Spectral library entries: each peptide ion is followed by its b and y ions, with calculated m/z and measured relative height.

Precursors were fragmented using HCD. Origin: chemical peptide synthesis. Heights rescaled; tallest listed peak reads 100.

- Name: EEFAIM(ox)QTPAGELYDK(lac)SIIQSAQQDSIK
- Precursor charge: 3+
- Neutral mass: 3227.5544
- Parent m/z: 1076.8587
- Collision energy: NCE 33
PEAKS
147.113,21.7 <y1+>
259.092,20.9 <b2+>
260.197,10.6 <y2+>
347.229,33.3 <y3+>
406.161,21.9 <b3+>
462.256,22.1 <y4+>
477.198,30.4 <b4+>
590.314,23.7 <y5+>
718.373,25.2 <y6+>
737.317,10.1 <b6+>
789.410,40.1 <y7+>
865.376,11.2 <b7+>
876.442,100.0 <y8+>
966.424,28.4 <b8+>
1004.501,55.8 <y9+>
1117.585,89.0 <y10+>
1134.514,7.8 <b10+>
1230.669,22.7 <y11+>
1317.701,34.7 <y12+>
1517.817,9.3 <y13+>
1632.844,5.0 <y14+>
$$$$

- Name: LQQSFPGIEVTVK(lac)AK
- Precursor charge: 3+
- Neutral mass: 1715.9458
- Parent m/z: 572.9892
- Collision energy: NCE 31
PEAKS
147.113,46.7 <y1+>
218.150,24.6 <y2+>
242.150,42.1 <b2+>
370.208,11.9 <b3+>
418.266,73.8 <y3+>
480.292,2.3 <y8++>
517.334,38.9 <y4+>
557.329,4.8 <y10++>
604.309,32.2 <b5+>
618.382,100.0 <y5+>
630.864,7.2 <y11++>
717.451,59.7 <y6+>
758.383,36.6 <b7+>
802.438,12.5 <y14++>
846.493,71.0 <y7+>
871.467,9.9 <b8+>
959.577,6.2 <y8+>
1000.510,5.0 <b9+>
1016.599,3.1 <y9+>
1099.578,2.5 <b10+>
1113.651,2.5 <y10+>
1260.720,1.1 <y11+>
$$$$

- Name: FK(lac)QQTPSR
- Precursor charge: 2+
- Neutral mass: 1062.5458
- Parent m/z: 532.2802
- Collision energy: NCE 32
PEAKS
175.119,11.3 <y1+>
230.629,0.2 <y4++>
262.151,3.0 <y2+>
294.659,0.3 <y5++>
348.192,38.5 <b2+>
358.688,1.5 <y6++>
359.204,37.6 <y3+>
458.746,9.9 <y7++>
460.251,24.2 <y4+>
476.250,7.9 <b3+>
588.310,30.0 <y5+>
604.309,1.3 <b4+>
705.357,0.8 <b5+>
716.369,100.0 <y6+>
916.485,9.9 <y7+>
$$$$

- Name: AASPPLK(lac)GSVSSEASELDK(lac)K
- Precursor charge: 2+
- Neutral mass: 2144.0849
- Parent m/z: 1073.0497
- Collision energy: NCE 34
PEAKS
143.081,3.2 <b2+>
147.113,10.5 <y1+>
327.166,4.7 <b4+>
347.229,66.0 <y2+>
462.256,24.8 <y3+>
537.303,3.7 <b6+>
575.340,20.1 <y4+>
704.383,7.8 <y5+>
737.419,15.7 <b7+>
791.415,16.3 <y6+>
862.452,16.1 <y7+>
909.970,8.0 <y16++>
958.497,100.0 <y17++>
991.494,6.2 <y8+>
1078.526,8.3 <y9+>
1165.558,31.2 <y10+>
1264.627,8.3 <y11+>
1351.659,10.7 <y12+>
1408.680,51.3 <y13+>
1570.760,17.4 <b16+>
1608.796,14.7 <y14+>
1721.880,5.0 <y15+>
1818.933,8.9 <y16+>
$$$$

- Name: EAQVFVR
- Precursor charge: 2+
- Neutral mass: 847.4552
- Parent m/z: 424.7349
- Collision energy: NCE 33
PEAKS
175.119,58.6 <y1+>
201.087,3.0 <b2+>
260.666,0.6 <y4++>
274.187,28.7 <y2+>
329.146,4.4 <b3+>
421.256,100.0 <y3+>
520.324,75.8 <y4+>
648.383,35.2 <y5+>
719.420,6.0 <y6+>
$$$$

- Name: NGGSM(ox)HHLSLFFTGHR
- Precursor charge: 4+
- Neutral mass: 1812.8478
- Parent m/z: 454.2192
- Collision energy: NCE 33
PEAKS
156.593,9.4 <y2++>
175.119,100.0 <y1+>
185.103,10.7 <y3++>
235.627,6.6 <y4++>
312.178,12.5 <y2+>
369.199,77.6 <y3+>
470.247,76.4 <y4+>
617.315,45.8 <y5+>
764.384,23.8 <y6+>
793.388,72.4 <y13++>
$$$$

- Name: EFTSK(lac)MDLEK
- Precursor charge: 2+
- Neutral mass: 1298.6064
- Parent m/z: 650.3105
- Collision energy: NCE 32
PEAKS
147.113,56.7 <y1+>
276.155,28.6 <y2+>
277.118,36.2 <b2+>
333.161,1.9 <b5++>
378.166,4.8 <b3+>
389.239,41.0 <y3+>
418.215,6.6 <y6++>
456.194,2.7 <b7++>
461.731,17.7 <y7++>
504.266,43.6 <y4+>
512.255,5.3 <y8++>
585.789,0.7 <y9++>
635.307,100.0 <y5+>
835.423,41.2 <y6+>
911.382,0.2 <b7+>
922.455,75.7 <y7+>
1023.503,67.9 <y8+>
1170.571,0.8 <y9+>
$$$$

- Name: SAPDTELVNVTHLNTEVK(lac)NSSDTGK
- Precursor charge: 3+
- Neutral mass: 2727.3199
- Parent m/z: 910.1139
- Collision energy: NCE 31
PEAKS
147.113,100.0 <y1+>
159.076,17.7 <b2+>
204.134,19.1 <y2+>
305.182,16.1 <y3+>
420.209,15.1 <y4+>
454.720,3.4 <y8++>
507.241,2.4 <y5+>
594.273,9.5 <y6+>
601.246,3.7 <b6+>
708.316,27.4 <y7+>
714.330,10.5 <b7+>
732.862,9.3 <y13++>
746.376,4.6 <b14++>
801.392,13.8 <y14++>
851.916,6.5 <y15++>
861.421,7.2 <b16++>
901.450,11.1 <y16++>
908.432,26.5 <y8+>
958.471,15.0 <y17++>
1007.500,21.0 <y9+>
1008.006,1.5 <y18++>
1064.548,22.8 <y19++>
1129.069,30.0 <y20++>
1136.543,10.1 <y10+>
1179.593,13.4 <y21++>
1212.580,8.0 <b22++>
1237.106,37.9 <y22++>
1285.633,2.3 <y23++>
1291.615,3.3 <b24++>
1377.701,0.8 <b13+>
1464.718,3.0 <y13+>
1491.744,0.8 <b14+>
1601.777,1.7 <y14+>
1702.824,0.9 <y15+>
$$$$

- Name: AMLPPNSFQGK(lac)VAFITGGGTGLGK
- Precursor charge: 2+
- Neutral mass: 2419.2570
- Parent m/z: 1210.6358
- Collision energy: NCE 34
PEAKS
147.113,21.6 <y1+>
203.085,59.3 <b2+>
204.134,54.5 <y2+>
316.169,17.4 <b3+>
317.218,20.4 <y3+>
374.240,52.0 <y4+>
475.287,29.6 <y5+>
532.309,27.9 <y6+>
589.330,32.3 <y7+>
589.332,32.3 <y13++>
646.352,64.1 <y8+>
747.400,100.0 <y9+>
860.484,42.4 <y10+>
1007.552,40.8 <y11+>
1053.055,100.0 <y21++>
1078.589,57.2 <y12+>
1177.658,32.0 <y13+>
1434.795,39.1 <y15+>
1562.854,15.0 <y16+>
1709.922,10.0 <y17+>
$$$$

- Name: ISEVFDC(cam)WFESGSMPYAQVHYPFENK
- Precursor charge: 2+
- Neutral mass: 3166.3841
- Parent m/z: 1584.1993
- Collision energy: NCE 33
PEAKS
201.123,17.0 <b2+>
261.156,21.6 <y2+>
330.166,14.1 <b3+>
390.198,18.7 <y3+>
429.234,16.0 <b4+>
537.267,18.0 <y4+>
634.320,100.0 <y5+>
797.383,46.3 <y6+>
934.442,33.2 <y7+>
1492.722,29.4 <y12+>
$$$$

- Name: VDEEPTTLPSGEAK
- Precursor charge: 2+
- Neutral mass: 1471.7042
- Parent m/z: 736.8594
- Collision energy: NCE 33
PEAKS
147.113,4.8 <y1+>
215.103,37.5 <b2+>
218.150,5.3 <y2+>
344.145,27.2 <b3+>
347.193,1.0 <y3+>
404.214,3.4 <y4+>
473.188,7.8 <b4+>
491.246,3.9 <y5+>
500.769,15.7 <y10++>
570.241,0.7 <b5+>
588.299,84.3 <y6+>
701.383,14.8 <y7+>
802.430,15.2 <y8+>
903.478,13.2 <y9+>
1000.531,100.0 <y10+>
1129.573,5.1 <y11+>
1258.616,2.9 <y12+>
1373.643,3.3 <y13+>
$$$$

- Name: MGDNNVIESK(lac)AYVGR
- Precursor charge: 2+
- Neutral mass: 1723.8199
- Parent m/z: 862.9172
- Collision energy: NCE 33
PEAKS
175.119,8.4 <y1+>
189.069,2.0 <b2+>
232.140,15.5 <y2+>
304.096,3.1 <b3+>
331.209,9.1 <y3+>
418.139,5.3 <b4+>
491.254,0.9 <y8++>
494.272,10.9 <y4+>
532.182,6.9 <b5+>
565.309,13.3 <y5+>
631.250,7.9 <b6+>
765.425,8.6 <y6+>
852.457,29.4 <y7+>
873.377,0.8 <b8+>
981.500,53.1 <y8+>
1094.584,100.0 <y9+>
1193.652,20.1 <y10+>
1307.695,9.5 <y11+>
1421.738,2.0 <y12+>
1593.787,1.0 <y14+>
$$$$

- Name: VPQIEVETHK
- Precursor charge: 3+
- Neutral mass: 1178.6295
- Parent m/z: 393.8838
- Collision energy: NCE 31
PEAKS
142.589,1.5 <y2++>
147.113,100.0 <y1+>
193.113,8.0 <y3++>
197.128,15.8 <b2+>
257.635,1.4 <y4++>
284.172,13.8 <y2+>
307.169,14.0 <y5++>
325.187,14.1 <b3+>
371.690,6.1 <y6++>
385.219,25.3 <y3+>
438.271,6.5 <b4+>
492.261,9.8 <y8++>
514.262,27.8 <y4+>
540.788,83.0 <y9++>
567.314,16.2 <b5+>
613.330,22.9 <y5+>
666.382,2.2 <b6+>
742.373,14.6 <y6+>
855.457,26.4 <y7+>
983.516,5.3 <y8+>
$$$$

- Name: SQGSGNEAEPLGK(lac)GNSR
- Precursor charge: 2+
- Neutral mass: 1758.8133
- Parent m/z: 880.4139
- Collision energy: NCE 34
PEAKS
175.119,18.9 <y1+>
216.098,10.9 <b2+>
273.119,6.5 <b3+>
376.194,3.4 <y3+>
433.215,17.9 <y4+>
633.331,6.1 <y5+>
690.353,22.3 <y6+>
803.437,4.6 <y7+>
860.338,4.2 <b9+>
900.490,100.0 <y8+>
1029.532,19.7 <y9+>
1100.569,29.6 <y10+>
1229.612,8.2 <y11+>
1400.676,6.5 <y13+>
1487.708,4.1 <y14+>
1544.730,9.0 <y15+>
$$$$